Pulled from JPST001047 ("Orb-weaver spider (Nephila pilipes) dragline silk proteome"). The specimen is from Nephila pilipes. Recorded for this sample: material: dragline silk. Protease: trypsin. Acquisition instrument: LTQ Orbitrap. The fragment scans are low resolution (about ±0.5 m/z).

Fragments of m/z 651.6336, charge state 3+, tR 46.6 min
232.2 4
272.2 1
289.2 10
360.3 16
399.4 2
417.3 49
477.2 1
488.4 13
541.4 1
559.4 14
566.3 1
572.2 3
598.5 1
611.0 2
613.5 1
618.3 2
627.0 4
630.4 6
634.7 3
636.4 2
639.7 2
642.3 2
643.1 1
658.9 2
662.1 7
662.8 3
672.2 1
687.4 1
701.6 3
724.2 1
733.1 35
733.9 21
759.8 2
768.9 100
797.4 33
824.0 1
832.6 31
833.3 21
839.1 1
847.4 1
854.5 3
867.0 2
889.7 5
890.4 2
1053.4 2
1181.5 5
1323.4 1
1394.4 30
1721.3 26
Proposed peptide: GYGPGYGGEGASGAAAAAAGAGGR, probability 90%
PTMs: none | Elemental formula: C81H121N27O30 | Calculated monoisotopic mass: 1951.8773 Da | Mass error: +0.9 ppm | Intensity explained: 67% | Source protein: Major ampullate spidroin 3C variant 1 (MaSp3C1, A0A8X6USJ2) | Species: Nephila pilipes | Neutral mass: 1951.879 Da
Peak assignments: 232.2: y2 | 289.2: y3 | 360.3: y4 | 417.3: y5 | 488.4: y6 | 559.4: y7 | 630.4: y8 | 701.6: y9 | 1181.5: b14 | 627.0: b15++ | 733.1: b18++ | 768.9: b19++ | 797.4: b20++ | 832.6: b21++ | 642.3: y17-H2O++